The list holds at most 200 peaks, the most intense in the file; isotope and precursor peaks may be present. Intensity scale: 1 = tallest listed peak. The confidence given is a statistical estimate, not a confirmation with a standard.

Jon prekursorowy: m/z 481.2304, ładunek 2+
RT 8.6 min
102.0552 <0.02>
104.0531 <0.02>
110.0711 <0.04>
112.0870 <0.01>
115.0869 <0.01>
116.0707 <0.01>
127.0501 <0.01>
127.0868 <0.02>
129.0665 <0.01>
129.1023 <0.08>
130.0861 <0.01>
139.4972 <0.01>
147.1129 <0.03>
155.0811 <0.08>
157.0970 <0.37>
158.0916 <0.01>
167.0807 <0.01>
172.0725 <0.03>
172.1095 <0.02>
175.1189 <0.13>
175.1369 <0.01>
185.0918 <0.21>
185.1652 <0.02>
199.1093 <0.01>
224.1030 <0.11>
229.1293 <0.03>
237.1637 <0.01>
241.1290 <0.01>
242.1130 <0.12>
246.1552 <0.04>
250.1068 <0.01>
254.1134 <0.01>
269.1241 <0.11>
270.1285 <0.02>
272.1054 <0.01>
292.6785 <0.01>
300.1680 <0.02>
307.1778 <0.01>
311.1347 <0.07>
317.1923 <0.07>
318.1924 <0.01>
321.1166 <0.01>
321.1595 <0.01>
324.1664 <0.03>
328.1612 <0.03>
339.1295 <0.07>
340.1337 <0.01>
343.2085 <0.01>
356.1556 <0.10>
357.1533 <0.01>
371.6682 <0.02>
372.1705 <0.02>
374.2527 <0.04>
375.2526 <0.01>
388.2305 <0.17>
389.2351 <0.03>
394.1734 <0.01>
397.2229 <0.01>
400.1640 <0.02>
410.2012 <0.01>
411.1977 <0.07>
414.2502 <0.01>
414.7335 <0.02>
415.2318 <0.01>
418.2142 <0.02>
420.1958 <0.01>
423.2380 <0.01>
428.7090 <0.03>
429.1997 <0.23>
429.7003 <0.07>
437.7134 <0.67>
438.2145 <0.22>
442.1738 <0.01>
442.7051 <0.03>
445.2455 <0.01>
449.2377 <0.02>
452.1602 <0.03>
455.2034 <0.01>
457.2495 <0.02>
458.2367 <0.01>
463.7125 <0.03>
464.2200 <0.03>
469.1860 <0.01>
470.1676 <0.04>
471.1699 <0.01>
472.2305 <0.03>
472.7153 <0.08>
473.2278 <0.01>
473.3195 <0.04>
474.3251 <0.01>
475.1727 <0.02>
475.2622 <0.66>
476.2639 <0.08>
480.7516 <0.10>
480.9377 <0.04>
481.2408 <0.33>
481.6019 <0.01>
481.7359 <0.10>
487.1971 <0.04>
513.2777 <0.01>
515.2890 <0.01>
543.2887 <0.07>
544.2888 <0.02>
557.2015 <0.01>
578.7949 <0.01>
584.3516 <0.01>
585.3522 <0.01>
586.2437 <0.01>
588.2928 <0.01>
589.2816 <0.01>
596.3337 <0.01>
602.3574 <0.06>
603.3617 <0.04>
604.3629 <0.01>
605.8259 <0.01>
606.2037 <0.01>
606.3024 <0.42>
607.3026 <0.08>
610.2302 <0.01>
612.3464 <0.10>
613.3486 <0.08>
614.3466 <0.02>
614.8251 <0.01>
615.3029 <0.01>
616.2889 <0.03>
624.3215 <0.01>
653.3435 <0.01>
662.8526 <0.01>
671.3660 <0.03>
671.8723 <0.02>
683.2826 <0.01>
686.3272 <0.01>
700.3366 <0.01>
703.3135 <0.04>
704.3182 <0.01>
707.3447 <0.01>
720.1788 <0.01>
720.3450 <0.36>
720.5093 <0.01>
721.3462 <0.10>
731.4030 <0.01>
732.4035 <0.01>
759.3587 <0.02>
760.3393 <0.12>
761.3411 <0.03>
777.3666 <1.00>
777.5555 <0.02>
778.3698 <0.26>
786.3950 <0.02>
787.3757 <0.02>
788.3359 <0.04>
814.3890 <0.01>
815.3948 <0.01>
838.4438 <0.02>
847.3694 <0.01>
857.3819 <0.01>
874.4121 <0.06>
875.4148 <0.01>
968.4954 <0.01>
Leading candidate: SPGNMSAAAR (99%)
Modified residues: none; Molecular formula: C37H64N14O14S; Monoisotopic mass: 960.4447 Da; Precursor mass error: +1.6 ppm; Share of listed intensity explained: 72%; From protein: Transcriptional regulator, NifA subfamily, Fis Family (Amuc_0366, B2UMZ9); Position in protein: 478-487; Organism: Akkermansia muciniphila; Precursor neutral mass: 960.446 Da; Order taken from the database: none
Assigned peaks: 104.0531 immonium M, 112.0870 immonium R-NH3, 127.0868 PG-CO internal, 155.0811 PG internal, 157.0970 a2, 158.0916 y1-NH3, 167.0807 b2-H2O, 172.0725 GN internal, 175.1189 y1, 185.0918 b2, 224.1030 b3-H2O, 229.1293 y2-NH3, 242.1130 b3, 246.1552 y2, 269.1241 PGN internal, 270.1285 PGN internal isotope, 300.1680 y3-NH3, 317.1923 y3, 318.1924 y3 isotope, 328.1612 a4, 339.1295 b4-NH3, 340.1337 b4-NH3 isotope, 356.1556 b4, 388.2305 y4, 389.2351 y4 isotope, 400.1640 PGNM internal, 428.7090 y9-H2O 2+, 429.1997 y9-NH3 2+, 429.7003 y9-NH3 2+ isotope, 437.7134 y9 2+, 438.2145 y9 2+ isotope, 457.2495 y5-H2O, 458.2367 y5-NH3, 469.1860 b5-H2O, 470.1676 b5-NH3, 471.1699 b5-NH3 isotope, 472.7153 precursor-NH3 2+, 475.2622 y5, 476.2639 y5 isotope, 487.1971 b5, 557.2015 b6-NH3, 588.2928 y6-H2O, 589.2816 y6-NH3, 606.3024 y6, 607.3026 y6 isotope, 703.3135 y7-NH3, 704.3182 y7-NH3 isotope, 720.3450 y7, 721.3462 y7 isotope, 759.3587 y8-H2O, 760.3393 y8-NH3, 761.3411 y8-NH3 isotope, 777.3666 y8, 778.3698 y8 isotope, 874.4121 y9, 875.4148 y9 isotope
Probable co-eluting peptide: VIRENPEEVKAR/3 at m/z 480.60, with 374.2527 y3, 473.3195 y4, 602.3574 y5, 612.3464 b5, 731.4030 y6, 838.4438 b7

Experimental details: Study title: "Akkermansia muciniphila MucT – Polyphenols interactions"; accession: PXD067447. Species: Akkermansia muciniphila ATCC BAA-835. Experimental condition: strain: MucT (ATCC BAA-835); material: cells; medium: basal medium; treatment: vehicle control; time: 12 h. Protease: trypsin. The measurements used Orbitrap Exploris 480 as the mass spectrometer and HCD for fragmentation.